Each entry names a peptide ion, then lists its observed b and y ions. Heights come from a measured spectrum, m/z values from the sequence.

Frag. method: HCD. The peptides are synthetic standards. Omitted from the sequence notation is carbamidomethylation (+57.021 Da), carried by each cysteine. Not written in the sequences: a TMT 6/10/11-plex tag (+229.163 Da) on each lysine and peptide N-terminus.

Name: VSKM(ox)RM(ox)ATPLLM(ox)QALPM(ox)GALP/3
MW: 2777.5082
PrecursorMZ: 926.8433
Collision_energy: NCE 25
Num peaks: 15
116.071 80 y1
229.155 110 y2
601.301 210 y6
698.396 50 b8^2+
714.385 10 y7
803.465 30 b10^2+
860.007 40 b11^2+
933.524 30 b12^2+
997.554 50 b13^2+
1033.072 160 b14^2+
1089.614 999 b15^2+
1211.658 30 b17^2+
1240.169 10 b18^2+
1275.688 110 b19^2+
1332.230 60 b20^2+

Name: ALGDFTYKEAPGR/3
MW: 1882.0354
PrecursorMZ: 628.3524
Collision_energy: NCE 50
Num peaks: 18
165.100 10 y3^2+
175.119 589 y1
232.140 60 y2
301.207 629 b1
329.193 360 y3
400.230 450 y4
414.291 190 b2
471.313 150 b3
525.301 10 y7^2+
529.273 100 y5
586.340 999 b4
677.892 20 b8^2+
733.408 180 b5
834.456 140 b6
886.531 20 y6
997.519 40 b7
1049.594 20 y7
1297.710 20 y9

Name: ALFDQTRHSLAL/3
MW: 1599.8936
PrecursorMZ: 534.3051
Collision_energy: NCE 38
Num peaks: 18
132.102 290 y1
203.139 220 y2
301.207 100 b1
414.291 240 b2
531.301 509 b7^2+
540.314 20 y5
561.360 100 b3
599.830 579 b8^2+
643.346 999 b9^2+
676.387 330 b4
696.415 30 y6
699.888 320 b10^2+
735.407 150 b11^2+
797.463 30 y7
804.445 20 b5
905.493 10 b6
925.521 10 y8
1061.594 20 b7

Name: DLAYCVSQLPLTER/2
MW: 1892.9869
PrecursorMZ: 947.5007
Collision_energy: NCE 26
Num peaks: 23
175.119 659 y1
304.162 80 y2
345.197 629 b1
405.209 120 y3
458.281 470 b2
529.318 799 b3
615.346 909 y5
692.382 549 b4
728.430 290 y6
852.412 330 b5
856.489 140 y7
943.521 589 y8
951.481 400 b6
1038.513 190 b7
1042.589 240 y9
1166.571 400 b8
1202.620 549 y10
1279.655 999 b9
1365.683 649 y11
1436.720 450 y12
1489.792 110 b11
1549.804 420 y13
1719.882 170 b13

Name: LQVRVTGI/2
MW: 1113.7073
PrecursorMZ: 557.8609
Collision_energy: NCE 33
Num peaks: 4
343.254 500 b1
363.745 999 b4^2+
471.313 500 b2
772.468 500 y7

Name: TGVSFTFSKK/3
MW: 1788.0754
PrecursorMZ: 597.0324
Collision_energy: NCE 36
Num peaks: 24
331.218 480 b1
367.270 100 y2^2+
376.276 819 y1
388.239 400 b2
410.786 300 y3^2+
484.321 380 y4^2+
487.308 689 b3
534.845 360 y5^2+
574.340 460 b4
608.379 320 y6^2+
651.895 939 y7^2+
701.429 200 y8^2+
707.411 310 b9^2+
721.408 290 b5
729.940 999 y9^2+
733.534 160 y2
820.566 300 y3
822.456 420 b6
967.634 340 y4
969.524 110 b7
1056.556 140 b8
1068.682 300 y5
1215.750 180 y6
1302.782 340 y7

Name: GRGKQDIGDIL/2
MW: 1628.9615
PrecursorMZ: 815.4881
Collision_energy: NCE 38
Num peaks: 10
443.293 40 b2
493.319 40 b5^2+
550.832 689 b6^2+
607.375 30 b7^2+
635.885 50 b8^2+
672.396 30 y10^2+
693.399 999 b9^2+
749.941 80 b10^2+
1100.658 10 b6
1187.683 10 y9

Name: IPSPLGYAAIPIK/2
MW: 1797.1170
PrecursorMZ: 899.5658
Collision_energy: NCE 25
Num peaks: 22
343.254 999 b1
376.276 160 y1
440.307 20 b2
527.339 110 b3
586.413 959 y3
636.400 70 y10^2+
699.497 100 y4
728.442 450 y12^2+
737.476 50 b5
770.534 90 y5
794.497 30 b6
841.571 90 y6
957.561 50 b7
1004.634 40 y7
1028.598 40 b8
1061.656 70 y8
1099.635 100 b9
1212.719 380 b10
1271.792 70 y10
1358.824 10 y11
1422.856 60 b12
1455.877 539 y12